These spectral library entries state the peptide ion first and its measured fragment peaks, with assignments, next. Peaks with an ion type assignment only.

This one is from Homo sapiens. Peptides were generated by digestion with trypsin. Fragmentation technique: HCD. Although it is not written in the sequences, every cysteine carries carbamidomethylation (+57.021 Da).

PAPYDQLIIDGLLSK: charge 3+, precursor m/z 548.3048
129.102	30 (y1-18)
130.086	16 (y1-17)
136.075	19 (Imm-Y)
147.112	35 (y1)
169.097	10 (b2)
234.145	30 (y2)
286.139	71 (internal-IDG)
347.228	26 (y3)
371.229	19 (internal-GLLS)
376.150	44 (internal-PYD)
399.223	41 (internal-IIDG)
401.216	19 (a4)
429.210	20 (b4)
504.207	24 (internal-PYDQ)
517.334	45 (y5)
544.240	31 (b5)
617.291	22 (internal-PYDQL)
632.361	66 (y6)
654.284	15 (b6-18)
672.297	57 (b6)
745.444	100 (y7)
785.380	36 (b7)
858.528	35 (y8)
Est. probability: 99%

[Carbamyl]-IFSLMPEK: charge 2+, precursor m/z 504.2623
120.081	51 (Imm-F)
129.102	75 (a1)
130.086	7 (y1-17)
147.112	15 (y1)
157.097	30 (b1)
173.128	6 (internal-SL-28)
199.108	7 (internal-PE-28)
201.123	8 (internal-SL)
207.113	4 (internal-FS-28)
227.102	19 (internal-PE)
235.107	5 (internal-FS)
258.144	10 (y2-18)
276.155	9 (y2)
304.164	6 (b2)
330.181	15 (internal-FSL-18)
348.190	6 (internal-FSL)
355.196	7 (y3-18)
358.142	6 (internal-MPE)
373.208	100 (y3)
617.334	8 (y5)
704.364	36 (y6)
833.422	4 (y7-18)
851.431	23 (y7)
Est. probability: 99%

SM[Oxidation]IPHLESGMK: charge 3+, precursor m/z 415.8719
110.072	18 (Imm-H)
129.103	25 (y1-18)
130.087	22 (y1-17)
147.114	28 (y1)
171.077	30 (b2-64)
183.150	5 (internal-IP-28)
207.125	9 (internal-PH-28)
211.145	6 (internal-IP)
235.076	38 (b2)
235.120	36 (internal-PH)
251.152	6 (internal-HL)
278.155	6 (y2)
284.162	5 (b3-64)
291.641	3 (b5^2)
335.177	3 (y3)
348.165	3 (b3)
348.205	18 (internal-IPH)
394.540	53 (precursor-64^3)
401.202	60 (y7^2)
422.209	30 (y4)
440.724	7 (y8-18^2)
449.728	100 (y8^2)
477.247	6 (internal-PHLE)
506.272	21 (y9^2)
518.277	13 (b5-64)
533.240	10 (y5-18)
551.253	33 (y5)
579.789	4 (y10^2)
582.273	6 (b5)
621.302	7 (internal-PHLESG)
664.337	53 (y6)
801.400	23 (y7)
898.450	25 (y8)
904.458	5 (b9-64)
Est. probability: 99%

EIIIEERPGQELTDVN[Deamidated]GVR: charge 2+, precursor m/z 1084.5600
158.092	3 (y1-17)
175.119	23 (y1)
215.139	7 (a2)
243.133	10 (b2)
331.208	100 (y3)
356.218	10 (b3)
545.304	48 (y5)
643.319	3 (y12^2)
721.372	13 (y13^2)
785.893	18 (y14^2)
874.465	6 (y8)
883.484	10 (b7)
1003.509	3 (y9)
1075.558	31 (precursor-18^2)
1076.056	57 (precursor-17^2)
1285.637	19 (y12)
1294.664	6 (b11)
1424.706	3 (y13-17)
1425.718	4 (y13-17 13C)
1623.822	28 (b14)
1819.893	3 (b16-18)
1820.908	5 (b16-18 13C)
1837.912	35 (b16)
1838.913	44 (b16 13C)
1993.995	3 (b18)
1995.009	5 (b18 13C)
Est. probability: 99%